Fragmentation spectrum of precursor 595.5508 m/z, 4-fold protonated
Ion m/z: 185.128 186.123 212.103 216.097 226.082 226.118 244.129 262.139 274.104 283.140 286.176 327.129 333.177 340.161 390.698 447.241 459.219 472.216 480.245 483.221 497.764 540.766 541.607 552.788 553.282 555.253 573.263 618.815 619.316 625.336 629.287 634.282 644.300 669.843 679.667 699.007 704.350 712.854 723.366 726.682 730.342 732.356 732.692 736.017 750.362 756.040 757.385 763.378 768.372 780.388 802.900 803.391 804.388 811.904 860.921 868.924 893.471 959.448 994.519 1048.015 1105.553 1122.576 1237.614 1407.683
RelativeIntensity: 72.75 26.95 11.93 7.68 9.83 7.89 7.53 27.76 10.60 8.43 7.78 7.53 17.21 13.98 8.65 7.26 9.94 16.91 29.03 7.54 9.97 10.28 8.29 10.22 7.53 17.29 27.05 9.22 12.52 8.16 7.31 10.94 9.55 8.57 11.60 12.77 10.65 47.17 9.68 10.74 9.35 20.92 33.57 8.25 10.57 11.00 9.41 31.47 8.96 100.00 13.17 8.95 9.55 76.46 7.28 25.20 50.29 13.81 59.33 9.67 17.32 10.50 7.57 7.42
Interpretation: LATGDGKNPTSTNQTLGKDFADK
P(correct): 0.99
Could also be: none
Elemental formula: C100H163N29O38
Monoisotopic mass: 2378.1714 Da
Mass error: +1.1 ppm
Cleavages seen: 17 of 22
Source protein: Porin domain-containing protein (CT0893, Q8KE01)
Observed mass: 2378.174 Da
Residues the ladder does not order: D5-K7, S11-T12, K18-D19, D22-K23
Peak labels: 185.13 -> b2 | 186.12 -> internal GK | 212.10 -> internal NP | 216.10 -> internal TN | 244.13 -> y2-H2O | 262.14 -> y2 | 274.10 -> internal TGD | 286.18 -> b3 | 333.18 -> y3 | 390.70 -> y7 2+ | 447.24 -> y8 2+ | 480.25 -> y4 | 497.76 -> y9 2+ | 541.61 -> y15 3+ | 552.79 -> y10-H2O 2+ | 553.28 -> y10-NH3 2+ | 618.82 -> y11 2+ | 619.32 -> y11 2+ M+1 | 625.34 -> b7-H2O | 629.29 -> internal PTSTNQ | 679.67 -> y19 3+ | 712.85 -> y13 2+ | 723.37 -> y6 | 732.36 -> y21 3+ | 732.69 -> y21 3+ M+1 | 756.04 -> y22 3+ | 757.39 -> b8 | 763.38 -> y14 2+ | 780.39 -> y7 | 802.90 -> y15-H2O 2+ | 803.39 -> y15-NH3 2+ | 811.90 -> y15 2+ | 868.92 -> y16 2+ | 893.47 -> y8 | 994.52 -> y9 | 1105.55 -> y10-NH3 | 1122.58 -> y10 | 1407.68 -> y13-NH3

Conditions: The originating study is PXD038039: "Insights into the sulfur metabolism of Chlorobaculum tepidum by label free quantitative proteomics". The sample derives from Chlorobaculum tepidum TLS. Cleavage enzyme: trypsin. The spectra were recorded with HCD fragmentation.